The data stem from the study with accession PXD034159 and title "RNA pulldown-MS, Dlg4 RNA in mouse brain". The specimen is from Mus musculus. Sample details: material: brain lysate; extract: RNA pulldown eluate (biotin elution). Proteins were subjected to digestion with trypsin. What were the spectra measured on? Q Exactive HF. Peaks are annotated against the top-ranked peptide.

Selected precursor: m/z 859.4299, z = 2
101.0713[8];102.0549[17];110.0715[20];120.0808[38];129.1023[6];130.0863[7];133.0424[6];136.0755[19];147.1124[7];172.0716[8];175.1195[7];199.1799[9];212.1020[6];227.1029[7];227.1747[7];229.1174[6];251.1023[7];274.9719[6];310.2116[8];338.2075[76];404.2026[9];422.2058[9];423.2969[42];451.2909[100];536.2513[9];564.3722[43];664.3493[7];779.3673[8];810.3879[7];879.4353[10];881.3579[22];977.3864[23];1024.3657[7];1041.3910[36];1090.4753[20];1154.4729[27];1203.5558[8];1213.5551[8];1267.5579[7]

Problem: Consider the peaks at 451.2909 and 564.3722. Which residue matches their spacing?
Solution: Observed 113.0813, residue mass 113.0841, matched to leucine or isoleucine (L/I).

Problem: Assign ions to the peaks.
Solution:
147.1124: y1
422.2058: y3
536.2513: y4
881.3579: y7
1041.3910: y8
1154.4729: y9
1267.5579: y10
338.2075: b3
451.2909: b4
564.3722: b5
129.1023: y1-H2O
130.0863: y1-NH3
1024.3657: y8-NH3
1090.4753: y9-CH4SO
1203.5558: y10-CH4SO
310.2116: a3
423.2969: a4
199.1799: int(LL-CO)
227.1747: int(LL)
101.0713: Imm-Q
102.0549: Imm-E
133.0424: Imm-C(cam)

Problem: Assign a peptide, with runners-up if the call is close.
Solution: (-17.03)-QLLLLLC(+57.02)SEENM(+15.99)QK (0.99)